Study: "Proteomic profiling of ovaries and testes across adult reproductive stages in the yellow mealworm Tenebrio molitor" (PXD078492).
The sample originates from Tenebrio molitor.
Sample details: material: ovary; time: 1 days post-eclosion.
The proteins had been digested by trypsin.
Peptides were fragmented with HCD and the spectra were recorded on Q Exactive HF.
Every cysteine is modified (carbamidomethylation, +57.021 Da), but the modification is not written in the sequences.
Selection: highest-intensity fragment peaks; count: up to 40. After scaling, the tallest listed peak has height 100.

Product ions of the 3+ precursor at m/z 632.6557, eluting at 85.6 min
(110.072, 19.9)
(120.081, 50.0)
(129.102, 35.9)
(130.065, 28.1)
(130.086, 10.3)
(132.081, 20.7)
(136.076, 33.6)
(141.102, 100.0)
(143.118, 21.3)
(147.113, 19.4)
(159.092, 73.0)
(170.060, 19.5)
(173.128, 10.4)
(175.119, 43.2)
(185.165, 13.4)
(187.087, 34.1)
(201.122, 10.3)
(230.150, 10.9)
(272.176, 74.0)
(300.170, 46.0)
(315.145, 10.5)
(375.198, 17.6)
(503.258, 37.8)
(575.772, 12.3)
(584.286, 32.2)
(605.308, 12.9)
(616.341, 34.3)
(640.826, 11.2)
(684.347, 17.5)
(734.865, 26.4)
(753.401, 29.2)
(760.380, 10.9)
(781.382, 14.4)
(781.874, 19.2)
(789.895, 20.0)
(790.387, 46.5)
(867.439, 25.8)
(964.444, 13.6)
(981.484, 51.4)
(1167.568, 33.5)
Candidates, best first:
- LWQTSLWNNHIQAER [98%]
PTMs: none; Elemental formula: C85H126N26O24; Monoisotopic mass: 1894.9438 Da; Precursor mass error: +0.8 ppm; Backbone bonds with an ion: 12 of 14; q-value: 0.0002; Measured neutral mass: 1894.945 Da; Residues the ladder does not order: L1-W2, A13-E14
Assignments: 110.072 (Imm-H); 159.092 (Imm-W); 173.128 (int SL-CO); 175.119 (y1); 201.122 (int SL); 272.176 (a2); 300.170 (b2); 315.145 (int WQ); 375.198 (y3); 503.258 (y4); 575.772 (y9-NH3++); 584.286 (y9++); 616.341 (y5); 640.826 (y10++); 684.347 (y11++); 734.865 (y12++); 753.401 (y6); 789.895 (y13-H2O++); 790.387 (y13-NH3++); 867.439 (y7); 981.484 (y8); 1167.568 (y9)